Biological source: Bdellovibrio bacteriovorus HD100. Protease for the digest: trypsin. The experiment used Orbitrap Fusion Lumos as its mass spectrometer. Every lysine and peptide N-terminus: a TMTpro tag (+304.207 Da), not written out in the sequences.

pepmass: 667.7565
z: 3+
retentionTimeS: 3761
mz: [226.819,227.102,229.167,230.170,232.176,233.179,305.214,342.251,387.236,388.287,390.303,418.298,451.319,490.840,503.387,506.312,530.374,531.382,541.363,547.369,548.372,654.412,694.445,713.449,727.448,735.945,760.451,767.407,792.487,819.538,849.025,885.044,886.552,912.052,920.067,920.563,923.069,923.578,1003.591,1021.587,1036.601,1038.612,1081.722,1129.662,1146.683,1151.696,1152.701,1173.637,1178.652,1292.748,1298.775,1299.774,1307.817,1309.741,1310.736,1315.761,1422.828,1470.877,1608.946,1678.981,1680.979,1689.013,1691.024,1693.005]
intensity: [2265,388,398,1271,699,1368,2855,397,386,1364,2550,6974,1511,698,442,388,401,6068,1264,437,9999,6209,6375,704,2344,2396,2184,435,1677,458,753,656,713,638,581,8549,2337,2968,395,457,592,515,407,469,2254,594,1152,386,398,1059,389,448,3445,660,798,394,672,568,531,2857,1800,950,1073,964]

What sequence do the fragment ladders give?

For precursor m/z 667.7565 and charge 3+: neutral mass 2000.248 Da.

y ions, from the C-terminus, starting at water plus a proton (19.018):
y1 451.319: +432.301 = K(+304.21)
y2 548.372: +97.053 = P
y4 1081.722: +533.350 = a gap consistent with K(+304.21) + T
y6 1307.817: +226.095 = a gap consistent with E + P
y7 1470.877: +163.060 = Y
What is left from the last y ion to MH+: 530.38 = perhaps L/I + L/I, after taking off the terminal +304.21

b series, reading in from the N-terminus, initial value a proton (1.007):
b1 418.298: +417.291 = L/I with the terminal +304.21
b2 531.382: +113.084 = L/I
b3 694.445: +163.063 = Y
b(n) 1021.587: +327.142 = an unresolved gap
Beyond the last b ion, up to the whole peptide (MH+, less water): 961.66 = an unresolved gap

Joining the ladders at b 1021.587 and y 1081.722: 101.05 = T
Joining the ladders at b 1021.587 and y 548.372: 432.30 = K(+304.21)

Putting the steps together: LLY<gap 226.095>TKPK. This is not a full sequence. L = Leu or Ile.

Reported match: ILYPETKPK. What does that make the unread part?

The gap of 226.095 is PE, calculated 226.095.
Calculated mass 2000.249 Da; observed 2000.248 Da.

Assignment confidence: confident, 99%
Assignments: y1 at 451.319 | y2 at 548.372 | y3++ at 490.840 | y4 at 1081.722 | y4++ at 541.363 | y6 at 1307.817 | y6++ at 654.412 | y7 at 1470.877 | y7++ at 735.945 | y8++ at 792.487 | b1 at 418.298 | b2 at 531.382 | b3 at 694.445 | b6 at 1021.587 | b7++ at 727.448 | a1 at 390.303 | a2 at 503.387 | int(PE) at 227.102 | int(PETK) at 760.451 | whole tag at 305.214